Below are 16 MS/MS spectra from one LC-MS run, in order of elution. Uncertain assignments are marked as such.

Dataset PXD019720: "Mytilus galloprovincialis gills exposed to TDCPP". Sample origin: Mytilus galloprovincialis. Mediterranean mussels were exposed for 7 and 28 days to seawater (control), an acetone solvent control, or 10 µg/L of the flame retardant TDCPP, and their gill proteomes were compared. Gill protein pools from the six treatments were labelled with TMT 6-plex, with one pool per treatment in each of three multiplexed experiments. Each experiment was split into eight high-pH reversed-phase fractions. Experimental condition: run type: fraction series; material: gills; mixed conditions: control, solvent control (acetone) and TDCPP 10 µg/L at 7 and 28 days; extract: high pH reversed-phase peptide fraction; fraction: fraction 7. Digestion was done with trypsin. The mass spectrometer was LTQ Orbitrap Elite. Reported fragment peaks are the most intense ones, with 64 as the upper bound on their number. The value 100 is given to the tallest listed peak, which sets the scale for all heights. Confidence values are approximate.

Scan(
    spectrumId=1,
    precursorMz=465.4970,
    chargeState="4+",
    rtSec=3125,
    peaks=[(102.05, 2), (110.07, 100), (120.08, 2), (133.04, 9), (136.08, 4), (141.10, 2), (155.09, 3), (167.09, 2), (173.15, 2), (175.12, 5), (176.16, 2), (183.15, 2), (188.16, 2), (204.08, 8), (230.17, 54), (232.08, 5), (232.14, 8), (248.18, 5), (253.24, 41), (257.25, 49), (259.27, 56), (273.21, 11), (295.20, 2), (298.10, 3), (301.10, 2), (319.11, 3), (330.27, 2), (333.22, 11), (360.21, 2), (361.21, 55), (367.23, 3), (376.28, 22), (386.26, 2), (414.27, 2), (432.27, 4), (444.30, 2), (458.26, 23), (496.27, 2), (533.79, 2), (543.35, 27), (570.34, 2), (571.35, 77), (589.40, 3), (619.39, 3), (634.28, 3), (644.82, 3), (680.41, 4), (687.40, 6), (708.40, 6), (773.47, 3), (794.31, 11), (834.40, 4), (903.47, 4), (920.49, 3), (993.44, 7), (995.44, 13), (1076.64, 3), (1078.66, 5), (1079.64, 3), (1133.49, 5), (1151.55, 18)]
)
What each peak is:
| m/z | ion |
|---|---|
| 376.28 | y1 |
| 589.40 | y3 |
| 295.20 | y3^2 |
| 920.49 | y6 |
| 496.27 | y7^2 |
| 1151.55 | y8 |
| 644.82 | y9^2 |
| 361.21 | b1 |
| 458.26 | b2 |
| 571.35 | b3 |
| 708.40 | b4 |
| 687.40 | y4-NH3 |
| 903.47 | y6-NH3 |
| 333.22 | a1 |
| 543.35 | a3 |
| 680.41 | a4 |
| 204.08 | internal C[+57.0215]A-CO |
| 232.08 | internal C[+57.0215]A |
| 298.10 | internal HC[+57.0215] |
| 301.10 | internal C[+57.0215]AS-H2O |
| 319.11 | internal C[+57.0215]AS |
| 102.05 | Imm-E |
| 110.07 | Imm-H |
| 133.04 | Imm-C(cam) |
| 230.17 | tag ion |
Candidates, best first:
1. [+229.1629]-MPLHC[+57.0215]ASEDGRK[+229.1629] (99%)
PTMs: a TMT 6/10/11-plex tag on the N-terminus, carbamidomethylation on C5 and a TMT 6/10/11-plex tag on K12
Elemental formula: C72[13C]8H133N21[15N]2O23S2
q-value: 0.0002
Stretches of unproven order: S7-D9, G10-R11

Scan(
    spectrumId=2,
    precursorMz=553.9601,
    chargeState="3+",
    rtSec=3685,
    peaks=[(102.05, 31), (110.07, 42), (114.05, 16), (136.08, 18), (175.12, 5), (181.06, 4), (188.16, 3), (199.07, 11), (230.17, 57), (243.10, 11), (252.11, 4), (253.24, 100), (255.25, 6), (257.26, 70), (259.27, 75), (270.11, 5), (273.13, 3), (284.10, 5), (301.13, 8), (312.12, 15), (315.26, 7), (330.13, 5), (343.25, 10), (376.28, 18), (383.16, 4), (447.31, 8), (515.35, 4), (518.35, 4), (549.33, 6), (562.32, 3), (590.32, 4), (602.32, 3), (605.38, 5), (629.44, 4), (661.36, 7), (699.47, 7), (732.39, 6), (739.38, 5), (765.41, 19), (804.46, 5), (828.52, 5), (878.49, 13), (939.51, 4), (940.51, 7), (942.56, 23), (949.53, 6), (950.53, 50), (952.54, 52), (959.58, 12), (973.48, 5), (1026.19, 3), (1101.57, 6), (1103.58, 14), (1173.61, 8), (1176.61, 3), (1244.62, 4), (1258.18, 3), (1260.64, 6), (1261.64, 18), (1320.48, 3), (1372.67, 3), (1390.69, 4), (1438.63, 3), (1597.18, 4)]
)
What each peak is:
| m/z | ion |
|---|---|
| 376.28 | y1 |
| 959.58 | y6 |
| 114.05 | b1 |
| 243.10 | b2 |
| 330.13 | b3 |
| 515.35 | y2-NH3 |
| 699.47 | y4-NH3 |
| 828.52 | y5-NH3 |
| 942.56 | y6-NH3 |
| 312.12 | b3-H2O |
| 383.16 | b4-H2O |
| 110.07 | Imm-H |
| 136.08 | Imm-Y |
| 230.17 | tag ion |
Candidates, best first:
1. [+42.0106]-AESAYHNEALRK[+229.1629] (90%)
PTMs: acetylation on the N-terminus and a TMT 6/10/11-plex tag on K12
Elemental formula: C69[13C]4H115N20[15N]O23
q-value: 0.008
Stretches of unproven order: A4-H6, N7-R11

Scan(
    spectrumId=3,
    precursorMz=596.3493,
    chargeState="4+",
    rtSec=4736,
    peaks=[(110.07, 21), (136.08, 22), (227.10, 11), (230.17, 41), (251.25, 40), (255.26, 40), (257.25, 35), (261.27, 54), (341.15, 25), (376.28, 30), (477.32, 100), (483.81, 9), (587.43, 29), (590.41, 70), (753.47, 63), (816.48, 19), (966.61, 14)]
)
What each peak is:
| m/z | ion |
|---|---|
| 376.28 | y1 |
| 477.32 | y2 |
| 590.41 | y3 |
| 753.47 | y4 |
| 587.43 | b1 |
| 966.61 | b6 |
| 483.81 | b6^2 |
| 227.10 | internal PE |
| 341.15 | internal PEN |
| 110.07 | Imm-H |
| 136.08 | Imm-Y |
| 230.17 | tag ion |
Candidates, best first:
1. [+229.1629]-K[+229.1629]PGPGAHSPENVYITK[+229.1629] (90%)
PTMs: a TMT 6/10/11-plex tag on the N-terminus, a TMT 6/10/11-plex tag on K1 and a TMT 6/10/11-plex tag on K16
Elemental formula: C100[13C]12H179N24[15N]3O29
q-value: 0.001
Stretches of unproven order: P2-A6, H7-V12

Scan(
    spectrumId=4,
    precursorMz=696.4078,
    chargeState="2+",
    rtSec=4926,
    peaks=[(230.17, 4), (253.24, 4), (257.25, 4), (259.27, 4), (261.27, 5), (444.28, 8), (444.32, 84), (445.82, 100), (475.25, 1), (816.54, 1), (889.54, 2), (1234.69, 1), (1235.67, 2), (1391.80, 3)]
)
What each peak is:
| m/z | ion |
|---|---|
| 475.25 | b2 |
| 1391.80 | p |
| 230.17 | tag ion |
Candidates, best first:
1. [+229.1629]-MNLQTAQK[+229.1629] (60%)
2. none of these (40%)

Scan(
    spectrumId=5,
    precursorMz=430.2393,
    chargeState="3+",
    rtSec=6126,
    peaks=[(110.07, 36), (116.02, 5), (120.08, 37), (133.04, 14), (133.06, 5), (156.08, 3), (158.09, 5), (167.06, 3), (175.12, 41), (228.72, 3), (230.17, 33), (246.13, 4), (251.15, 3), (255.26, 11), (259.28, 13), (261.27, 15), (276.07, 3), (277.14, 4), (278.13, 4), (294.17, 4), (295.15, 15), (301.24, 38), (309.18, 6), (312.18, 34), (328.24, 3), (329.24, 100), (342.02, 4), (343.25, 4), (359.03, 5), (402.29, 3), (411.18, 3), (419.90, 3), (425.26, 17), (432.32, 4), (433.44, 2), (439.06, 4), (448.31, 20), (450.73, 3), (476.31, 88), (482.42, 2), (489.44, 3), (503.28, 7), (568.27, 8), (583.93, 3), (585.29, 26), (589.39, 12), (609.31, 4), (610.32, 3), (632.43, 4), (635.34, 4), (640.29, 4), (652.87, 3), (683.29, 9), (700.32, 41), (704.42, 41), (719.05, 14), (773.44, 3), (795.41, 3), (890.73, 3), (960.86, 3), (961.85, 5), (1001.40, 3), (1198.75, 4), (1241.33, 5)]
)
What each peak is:
| m/z | ion |
|---|---|
| 175.12 | y1 |
| 312.18 | y2 |
| 425.26 | y3 |
| 585.29 | y4 |
| 700.32 | y5 |
| 329.24 | b1 |
| 476.31 | b2 |
| 589.39 | b3 |
| 704.42 | b4 |
| 158.09 | y1-NH3 |
| 294.17 | y2-H2O |
| 295.15 | y2-NH3 |
| 568.27 | y4-NH3 |
| 683.29 | y5-NH3 |
| 301.24 | a1 |
| 448.31 | a2 |
| 251.15 | internal LH |
| 276.07 | internal DC[+57.0215] |
| 411.18 | internal C[+57.0215]LH |
| 110.07 | Imm-H |
| 120.08 | Imm-F |
| 133.04 | Imm-C(cam) |
| 230.17 | tag ion |
Candidates, best first:
1. [+229.1629]-VFIDC[+57.0215]LHR (99%)
PTMs: a TMT 6/10/11-plex tag on the N-terminus and carbamidomethylation on C5
Elemental formula: C55[13C]4H94N15[15N]O14S
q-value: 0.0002
Stretches of unproven order: none

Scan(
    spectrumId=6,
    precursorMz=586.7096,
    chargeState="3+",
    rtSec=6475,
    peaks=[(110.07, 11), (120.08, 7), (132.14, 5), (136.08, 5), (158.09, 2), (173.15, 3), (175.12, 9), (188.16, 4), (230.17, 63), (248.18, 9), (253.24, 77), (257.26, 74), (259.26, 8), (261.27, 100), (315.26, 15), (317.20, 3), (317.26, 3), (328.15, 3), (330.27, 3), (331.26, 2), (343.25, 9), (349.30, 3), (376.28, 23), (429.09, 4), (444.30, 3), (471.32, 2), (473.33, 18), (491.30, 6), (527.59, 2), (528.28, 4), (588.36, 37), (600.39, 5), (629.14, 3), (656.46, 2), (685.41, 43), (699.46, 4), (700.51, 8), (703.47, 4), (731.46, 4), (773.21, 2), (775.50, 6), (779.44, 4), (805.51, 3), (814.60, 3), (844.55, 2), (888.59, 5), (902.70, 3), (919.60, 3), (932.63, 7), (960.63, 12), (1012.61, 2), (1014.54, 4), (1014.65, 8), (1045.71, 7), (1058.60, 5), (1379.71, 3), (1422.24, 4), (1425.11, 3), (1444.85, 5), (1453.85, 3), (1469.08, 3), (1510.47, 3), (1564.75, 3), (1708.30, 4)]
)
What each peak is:
| m/z | ion |
|---|---|
| 376.28 | y1 |
| 491.30 | y2 |
| 588.36 | y3 |
| 685.41 | y4 |
| 1058.60 | y7 |
| 343.25 | b1 |
| 700.51 | b2 |
| 960.63 | b4 |
| 315.26 | a1 |
| 932.63 | a4 |
| 731.46 | internal K[+229.1629]PYL |
| 136.08 | Imm-Y |
| 230.17 | tag ion |
Candidates, best first:
1. [+229.1629]-IK[+229.1629]PYLPPDK[+229.1629] (99%)
PTMs: a TMT 6/10/11-plex tag on the N-terminus, a TMT 6/10/11-plex tag on K2 and a TMT 6/10/11-plex tag on K9
Elemental formula: C76[13C]12H143N14[15N]3O19
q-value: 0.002
Stretches of unproven order: P3-Y4

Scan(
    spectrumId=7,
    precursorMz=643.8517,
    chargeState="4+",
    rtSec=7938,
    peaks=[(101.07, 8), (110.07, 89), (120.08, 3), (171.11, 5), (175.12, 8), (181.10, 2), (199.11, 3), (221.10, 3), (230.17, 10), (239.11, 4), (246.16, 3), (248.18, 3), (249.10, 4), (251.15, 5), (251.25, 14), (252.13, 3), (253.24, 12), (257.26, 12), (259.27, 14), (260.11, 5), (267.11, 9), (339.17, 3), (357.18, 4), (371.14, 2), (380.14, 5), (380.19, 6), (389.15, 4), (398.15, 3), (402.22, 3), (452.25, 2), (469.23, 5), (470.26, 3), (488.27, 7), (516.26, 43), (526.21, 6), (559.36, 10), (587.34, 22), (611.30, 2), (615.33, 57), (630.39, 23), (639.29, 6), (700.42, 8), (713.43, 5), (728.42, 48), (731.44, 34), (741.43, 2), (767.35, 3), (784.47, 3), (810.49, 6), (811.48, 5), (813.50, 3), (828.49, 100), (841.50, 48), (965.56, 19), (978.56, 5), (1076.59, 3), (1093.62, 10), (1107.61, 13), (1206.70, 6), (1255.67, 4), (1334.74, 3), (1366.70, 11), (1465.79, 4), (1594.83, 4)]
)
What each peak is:
| m/z | ion |
|---|---|
| 175.12 | y1 |
| 246.16 | y2 |
| 559.36 | y5 |
| 630.39 | y6 |
| 731.44 | y7 |
| 828.49 | y8 |
| 965.56 | y9 |
| 1093.62 | y10 |
| 1206.70 | y11 |
| 1465.79 | y13 |
| 1594.83 | y14 |
| 402.22 | b2 |
| 516.26 | b3 |
| 615.33 | b4 |
| 728.42 | b5 |
| 841.50 | b6 |
| 978.56 | b7 |
| 1107.61 | b8 |
| 1366.70 | b10 |
| 713.43 | y7-H2O |
| 810.49 | y8-H2O |
| 1076.59 | y10-NH3 |
| 488.27 | a3 |
| 587.34 | a4 |
| 700.42 | a5 |
| 813.50 | a6 |
| 171.11 | internal PT-CO |
| 181.10 | internal PT-H2O |
| 199.11 | internal PT |
| 239.11 | internal HE-CO |
| 249.10 | internal HE-H2O |
| 251.15 | internal LH |
| 260.11 | internal MQ |
| 267.11 | internal HE |
| 357.18 | internal PTAS |
| 371.14 | internal EMQ-H2O |
| 380.14 | internal HEM-H2O |
| 380.19 | internal LHE |
| 389.15 | internal EMQ |
| 398.15 | internal HEM |
| 470.26 | internal PTASL |
| 526.21 | internal HEMQ |
| 101.07 | Imm-Q |
| 110.07 | Imm-H |
| 230.17 | tag ion |
Candidates, best first:
1. [+229.1629]-DGNVLLHEMQIQHPTASLIAR (99%)
PTMs: a TMT 6/10/11-plex tag on the N-terminus
Elemental formula: C109[13C]4H187N32[15N]O33S
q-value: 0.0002
Stretches of unproven order: D1-G2, M9-Q10, S17-I19

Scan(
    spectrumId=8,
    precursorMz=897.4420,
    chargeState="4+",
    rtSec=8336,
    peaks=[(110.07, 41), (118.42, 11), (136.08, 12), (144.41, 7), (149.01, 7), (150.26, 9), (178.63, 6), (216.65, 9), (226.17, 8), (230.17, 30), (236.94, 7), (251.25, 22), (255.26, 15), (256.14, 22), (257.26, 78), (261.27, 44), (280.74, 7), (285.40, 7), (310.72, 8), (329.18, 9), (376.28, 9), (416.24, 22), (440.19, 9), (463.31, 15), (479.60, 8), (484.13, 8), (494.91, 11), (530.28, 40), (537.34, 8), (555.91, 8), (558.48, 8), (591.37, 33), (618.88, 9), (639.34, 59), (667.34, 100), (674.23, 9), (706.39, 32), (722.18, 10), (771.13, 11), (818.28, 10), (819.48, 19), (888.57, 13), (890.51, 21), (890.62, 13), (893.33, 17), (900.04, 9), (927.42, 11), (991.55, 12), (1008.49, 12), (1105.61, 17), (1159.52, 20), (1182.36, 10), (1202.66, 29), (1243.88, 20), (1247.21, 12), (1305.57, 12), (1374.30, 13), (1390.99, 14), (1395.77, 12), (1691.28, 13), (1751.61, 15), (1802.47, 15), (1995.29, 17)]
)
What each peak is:
| m/z | ion |
|---|---|
| 376.28 | y1 |
| 463.31 | y2 |
| 591.37 | y3 |
| 706.39 | y4 |
| 819.48 | y5 |
| 890.51 | y6 |
| 991.55 | y7 |
| 1105.61 | y8 |
| 1202.66 | y9 |
| 416.24 | b2 |
| 530.28 | b3 |
| 667.34 | b4 |
| 639.34 | a4 |
| 329.18 | internal LGGT |
| 110.07 | Imm-H |
| 136.08 | Imm-Y |
| 230.17 | tag ion |
Candidates, best first:
1. [+229.1629]-ADNHPWLGGTIYSMHQMDTPNTALDQSK[+229.1629] (90%)
PTMs: a TMT 6/10/11-plex tag on the N-terminus and a TMT 6/10/11-plex tag on K28
Elemental formula: C150[13C]8H242N40[15N]2O49S2
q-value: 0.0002
Stretches of unproven order: A1-D2, P5-T19

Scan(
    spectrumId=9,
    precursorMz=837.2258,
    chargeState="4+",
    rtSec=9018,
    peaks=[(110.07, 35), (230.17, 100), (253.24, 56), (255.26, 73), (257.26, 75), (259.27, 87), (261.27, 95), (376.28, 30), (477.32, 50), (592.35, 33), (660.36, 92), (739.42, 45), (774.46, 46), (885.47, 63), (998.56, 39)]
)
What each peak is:
| m/z | ion |
|---|---|
| 376.28 | y1 |
| 477.32 | y2 |
| 592.35 | y3 |
| 739.42 | y4 |
| 660.36 | b3 |
| 885.47 | b5 |
| 998.56 | b6 |
| 110.07 | Imm-H |
| 230.17 | tag ion |
Candidates, best first:
1. [+42.0106]-MEK[+229.1629]PQIISHVQK[+229.1629]PVNYTLFDTK[+229.1629] (90%)
PTMs: acetylation on the N-terminus, a TMT 6/10/11-plex tag on K3, a TMT 6/10/11-plex tag on K12 and a TMT 6/10/11-plex tag on K22
Elemental formula: C145[13C]12H252N33[15N]3O41S
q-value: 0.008
Stretches of unproven order: M1-K3, P4-Q5, I7-L18

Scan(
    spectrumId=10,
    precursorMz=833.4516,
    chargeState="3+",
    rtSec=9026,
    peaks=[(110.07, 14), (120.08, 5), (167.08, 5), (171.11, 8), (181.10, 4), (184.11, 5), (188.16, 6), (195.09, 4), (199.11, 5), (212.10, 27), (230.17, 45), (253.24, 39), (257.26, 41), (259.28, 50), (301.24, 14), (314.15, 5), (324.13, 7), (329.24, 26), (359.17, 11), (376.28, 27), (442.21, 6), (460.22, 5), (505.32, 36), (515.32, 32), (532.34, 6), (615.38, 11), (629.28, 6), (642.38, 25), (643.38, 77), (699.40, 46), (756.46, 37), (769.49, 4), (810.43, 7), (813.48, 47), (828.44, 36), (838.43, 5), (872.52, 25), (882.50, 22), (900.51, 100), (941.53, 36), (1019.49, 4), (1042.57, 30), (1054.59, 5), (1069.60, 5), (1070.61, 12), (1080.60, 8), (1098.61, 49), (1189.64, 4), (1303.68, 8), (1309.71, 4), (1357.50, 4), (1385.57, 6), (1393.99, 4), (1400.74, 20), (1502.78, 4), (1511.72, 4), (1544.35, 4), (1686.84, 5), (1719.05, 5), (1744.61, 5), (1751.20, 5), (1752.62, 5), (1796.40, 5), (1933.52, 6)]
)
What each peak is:
| m/z | ion |
|---|---|
| 376.28 | y1 |
| 505.32 | y2 |
| 642.38 | y3 |
| 699.40 | y4 |
| 828.44 | y5 |
| 941.53 | y6 |
| 1042.57 | y7 |
| 1189.64 | y8 |
| 1303.68 | y9 |
| 1400.74 | y10 |
| 329.24 | b1 |
| 515.32 | b2 |
| 643.38 | b3 |
| 756.46 | b4 |
| 813.48 | b5 |
| 900.51 | b6 |
| 1098.61 | b8 |
| 1309.71 | b10 |
| 810.43 | y5-H2O |
| 882.50 | b6-H2O |
| 1080.60 | b8-H2O |
| 301.24 | a1 |
| 615.38 | a3 |
| 872.52 | a6 |
| 171.11 | internal LG |
| 181.10 | internal PT-H2O |
| 184.11 | internal PN-CO |
| 195.09 | internal GH |
| 199.11 | internal PT |
| 212.10 | internal PN |
| 324.13 | internal EGH |
| 359.17 | internal PNF |
| 460.22 | internal TPNF |
| 110.07 | Imm-H |
| 120.08 | Imm-F |
| 230.17 | tag ion |
Candidates, best first:
1. [+229.1629]-VWQLGSPTPNFTLEGHEK[+229.1629] (99%)
PTMs: a TMT 6/10/11-plex tag on the N-terminus and a TMT 6/10/11-plex tag on K18
Elemental formula: C109[13C]8H178N26[15N]2O32
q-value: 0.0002
Stretches of unproven order: P7-T8

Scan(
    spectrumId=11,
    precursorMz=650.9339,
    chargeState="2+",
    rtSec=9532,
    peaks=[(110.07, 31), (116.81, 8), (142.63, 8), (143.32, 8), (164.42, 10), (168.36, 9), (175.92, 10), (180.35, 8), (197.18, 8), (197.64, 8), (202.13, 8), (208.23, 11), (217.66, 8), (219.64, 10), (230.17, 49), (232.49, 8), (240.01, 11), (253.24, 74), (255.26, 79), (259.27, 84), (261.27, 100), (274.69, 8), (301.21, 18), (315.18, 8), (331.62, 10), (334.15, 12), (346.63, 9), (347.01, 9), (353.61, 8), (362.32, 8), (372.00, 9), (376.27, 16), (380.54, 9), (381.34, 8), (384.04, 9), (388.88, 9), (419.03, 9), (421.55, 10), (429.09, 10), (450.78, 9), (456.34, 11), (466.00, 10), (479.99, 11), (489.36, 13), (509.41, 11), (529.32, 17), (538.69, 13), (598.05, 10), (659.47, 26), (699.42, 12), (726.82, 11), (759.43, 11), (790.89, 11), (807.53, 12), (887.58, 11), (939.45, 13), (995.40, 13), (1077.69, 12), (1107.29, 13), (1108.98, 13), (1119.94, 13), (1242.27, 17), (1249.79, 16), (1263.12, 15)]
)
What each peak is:
| m/z | ion |
|---|---|
| 376.27 | y1 |
| 489.36 | y2 |
| 659.47 | y4 |
| 887.58 | y6 |
| 301.21 | b1 |
| 529.32 | b3 |
| 699.42 | b5 |
| 230.17 | tag ion |
Candidates, best first:
1. [+229.1629]-ALDLGILK[+229.1629] (90%)
PTMs: a TMT 6/10/11-plex tag on the N-terminus and a TMT 6/10/11-plex tag on K8
Elemental formula: C55[13C]8H111N11[15N]2O15
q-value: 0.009
Stretches of unproven order: none

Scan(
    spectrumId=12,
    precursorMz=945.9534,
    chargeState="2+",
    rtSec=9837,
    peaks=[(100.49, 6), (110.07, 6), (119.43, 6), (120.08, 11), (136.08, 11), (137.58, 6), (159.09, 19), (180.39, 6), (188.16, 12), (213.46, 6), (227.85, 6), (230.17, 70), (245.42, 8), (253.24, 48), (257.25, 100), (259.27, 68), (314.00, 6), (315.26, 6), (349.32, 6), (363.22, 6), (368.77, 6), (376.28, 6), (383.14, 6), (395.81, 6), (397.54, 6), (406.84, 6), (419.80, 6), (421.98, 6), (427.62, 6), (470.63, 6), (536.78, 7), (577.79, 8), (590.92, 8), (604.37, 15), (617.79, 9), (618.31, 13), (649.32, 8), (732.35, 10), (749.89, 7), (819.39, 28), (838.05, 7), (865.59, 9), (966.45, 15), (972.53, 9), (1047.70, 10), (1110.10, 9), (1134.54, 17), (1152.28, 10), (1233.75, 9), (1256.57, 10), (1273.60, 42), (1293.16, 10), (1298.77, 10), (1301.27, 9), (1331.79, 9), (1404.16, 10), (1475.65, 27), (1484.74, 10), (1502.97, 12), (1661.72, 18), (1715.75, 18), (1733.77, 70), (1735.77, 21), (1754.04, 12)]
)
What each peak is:
| m/z | ion |
|---|---|
| 1273.60 | y10 |
| 1475.65 | y12 |
| 618.31 | b3 |
| 732.35 | b4 |
| 819.39 | b5 |
| 966.45 | b6 |
| 1256.57 | y10-NH3 |
| 1134.54 | b8-H2O |
| 120.08 | Imm-F |
| 136.08 | Imm-Y |
| 159.09 | Imm-W |
| 230.17 | tag ion |
Candidates, best first:
1. [+229.1629]-WSDNSFVSYTNWR (90%)
PTMs: a TMT 6/10/11-plex tag on the N-terminus
Elemental formula: C84[13C]4H120N21[15N]O25
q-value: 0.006
Stretches of unproven order: S2-D3, V7-R13

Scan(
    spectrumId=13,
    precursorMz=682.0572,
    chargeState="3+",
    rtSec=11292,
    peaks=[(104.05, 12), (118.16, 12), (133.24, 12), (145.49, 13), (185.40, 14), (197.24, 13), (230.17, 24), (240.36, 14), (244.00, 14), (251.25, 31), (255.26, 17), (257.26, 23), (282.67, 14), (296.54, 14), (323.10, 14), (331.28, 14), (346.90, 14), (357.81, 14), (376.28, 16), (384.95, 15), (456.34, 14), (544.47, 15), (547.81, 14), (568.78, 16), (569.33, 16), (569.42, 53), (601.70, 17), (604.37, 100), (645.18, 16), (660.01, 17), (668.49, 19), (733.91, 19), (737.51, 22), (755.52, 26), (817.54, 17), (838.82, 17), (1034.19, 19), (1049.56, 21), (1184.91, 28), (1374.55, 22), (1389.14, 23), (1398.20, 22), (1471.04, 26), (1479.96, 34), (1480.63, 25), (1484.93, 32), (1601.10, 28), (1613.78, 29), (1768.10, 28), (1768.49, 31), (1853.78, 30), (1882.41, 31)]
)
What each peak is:
| m/z | ion |
|---|---|
| 376.28 | y1 |
| 604.37 | y3 |
| 456.34 | b2 |
| 569.42 | b3 |
| 668.49 | b4 |
| 755.52 | b5 |
| 737.51 | b5-H2O |
| 104.05 | Imm-M |
| 230.17 | tag ion |
Candidates, best first:
1. [+229.1629]-IILVSWSPDEAPMK[+229.1629] (90%)
PTMs: a TMT 6/10/11-plex tag on the N-terminus and a TMT 6/10/11-plex tag on K14
Elemental formula: C89[13C]8H156N18[15N]2O25S
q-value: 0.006
Stretches of unproven order: I1-I2, W6-A11, P12-M13

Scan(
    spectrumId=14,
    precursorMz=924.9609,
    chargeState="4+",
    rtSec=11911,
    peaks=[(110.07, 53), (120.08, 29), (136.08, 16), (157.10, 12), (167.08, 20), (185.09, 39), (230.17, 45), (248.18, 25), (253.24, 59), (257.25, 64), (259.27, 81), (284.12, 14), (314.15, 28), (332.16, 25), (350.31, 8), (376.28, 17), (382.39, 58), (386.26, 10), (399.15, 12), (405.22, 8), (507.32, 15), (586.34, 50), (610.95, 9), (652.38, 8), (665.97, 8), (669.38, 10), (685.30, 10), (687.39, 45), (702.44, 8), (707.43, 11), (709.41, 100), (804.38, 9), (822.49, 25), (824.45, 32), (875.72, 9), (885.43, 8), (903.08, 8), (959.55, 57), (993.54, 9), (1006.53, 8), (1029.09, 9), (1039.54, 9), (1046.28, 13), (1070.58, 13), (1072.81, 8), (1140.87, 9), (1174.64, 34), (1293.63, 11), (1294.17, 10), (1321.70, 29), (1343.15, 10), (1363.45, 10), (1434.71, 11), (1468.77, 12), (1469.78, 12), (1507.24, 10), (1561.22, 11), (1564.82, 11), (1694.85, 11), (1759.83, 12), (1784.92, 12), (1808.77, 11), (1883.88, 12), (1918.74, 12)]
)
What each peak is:
| m/z | ion |
|---|---|
| 376.28 | y1 |
| 652.38 | y3 |
| 709.41 | y4 |
| 822.49 | y5 |
| 959.55 | y6 |
| 1174.64 | y8 |
| 1321.70 | y9 |
| 1468.77 | y10 |
| 586.34 | b3 |
| 687.39 | b4 |
| 824.45 | b5 |
| 1039.54 | b7 |
| 1070.58 | y7-NH3 |
| 669.38 | b4-H2O |
| 284.12 | internal PGE |
| 399.15 | internal DPGE |
| 685.30 | internal PGELC[+57.0215]Q |
| 110.07 | Imm-H |
| 120.08 | Imm-F |
| 136.08 | Imm-Y |
| 230.17 | tag ion |
Candidates, best first:
1. [+229.1629]-QIDTHNTNYIDPGELC[+57.0215]QFFSQHLGEFK[+229.1629] (90%)
PTMs: a TMT 6/10/11-plex tag on the N-terminus, carbamidomethylation on C16 and a TMT 6/10/11-plex tag on K27
Elemental formula: C160[13C]8H248N40[15N]2O50S
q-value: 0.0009
Stretches of unproven order: Q1-D3, N6-T7, N8-Q17, S20-Q21, E25-F26

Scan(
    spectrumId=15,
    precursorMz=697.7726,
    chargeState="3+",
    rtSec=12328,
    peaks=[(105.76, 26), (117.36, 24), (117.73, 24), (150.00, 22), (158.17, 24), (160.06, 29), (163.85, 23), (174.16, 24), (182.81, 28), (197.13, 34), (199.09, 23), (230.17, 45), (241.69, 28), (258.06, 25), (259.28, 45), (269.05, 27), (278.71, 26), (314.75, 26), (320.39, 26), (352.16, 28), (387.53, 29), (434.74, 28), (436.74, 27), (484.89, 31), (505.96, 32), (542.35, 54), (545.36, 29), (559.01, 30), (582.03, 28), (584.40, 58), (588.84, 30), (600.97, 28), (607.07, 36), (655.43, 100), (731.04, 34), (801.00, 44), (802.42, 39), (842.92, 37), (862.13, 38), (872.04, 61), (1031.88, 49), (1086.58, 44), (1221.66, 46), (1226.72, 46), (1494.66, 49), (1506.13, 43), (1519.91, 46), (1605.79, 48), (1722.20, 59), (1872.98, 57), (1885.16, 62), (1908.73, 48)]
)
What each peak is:
| m/z | ion |
|---|---|
| 1226.72 | y9 |
| 542.35 | b3 |
| 655.43 | b4 |
| 230.17 | tag ion |
Candidates, best first:
1. [+229.1629]-AIQIIPPVMPVIVDK[+229.1629] (60%)
2. none of these (40%)

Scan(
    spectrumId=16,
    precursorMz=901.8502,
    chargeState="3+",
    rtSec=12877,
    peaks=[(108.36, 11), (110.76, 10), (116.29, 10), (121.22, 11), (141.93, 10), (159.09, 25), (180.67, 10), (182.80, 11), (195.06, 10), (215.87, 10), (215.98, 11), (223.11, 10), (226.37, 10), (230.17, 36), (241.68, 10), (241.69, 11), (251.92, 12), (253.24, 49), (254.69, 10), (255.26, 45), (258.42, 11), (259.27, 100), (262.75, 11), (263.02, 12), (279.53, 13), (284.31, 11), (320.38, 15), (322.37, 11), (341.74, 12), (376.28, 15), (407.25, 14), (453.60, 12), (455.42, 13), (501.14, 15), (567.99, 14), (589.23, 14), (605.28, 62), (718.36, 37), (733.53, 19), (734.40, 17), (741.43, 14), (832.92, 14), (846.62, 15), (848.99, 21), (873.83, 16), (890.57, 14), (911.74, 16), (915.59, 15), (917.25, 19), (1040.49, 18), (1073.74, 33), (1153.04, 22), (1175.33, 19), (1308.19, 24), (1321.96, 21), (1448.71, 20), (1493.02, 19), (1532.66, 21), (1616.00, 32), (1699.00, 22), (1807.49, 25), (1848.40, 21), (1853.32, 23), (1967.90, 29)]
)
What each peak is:
| m/z | ion |
|---|---|
| 376.28 | y1 |
| 733.53 | y2 |
| 846.62 | y3 |
| 1073.74 | y5 |
| 1616.00 | y10 |
| 605.28 | b3 |
| 718.36 | b4 |
| 159.09 | Imm-W |
| 230.17 | tag ion |
Candidates, best first:
1. [+229.1629]-EMDLPSWNSDLLNLLK[+229.1629]K[+229.1629] (90%)
PTMs: a TMT 6/10/11-plex tag on the N-terminus, a TMT 6/10/11-plex tag on K16 and a TMT 6/10/11-plex tag on K17
Elemental formula: C114[13C]12H206N25[15N]3O34S
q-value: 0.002
Stretches of unproven order: E1-D3, P5-W7, N8-L12, N13-L14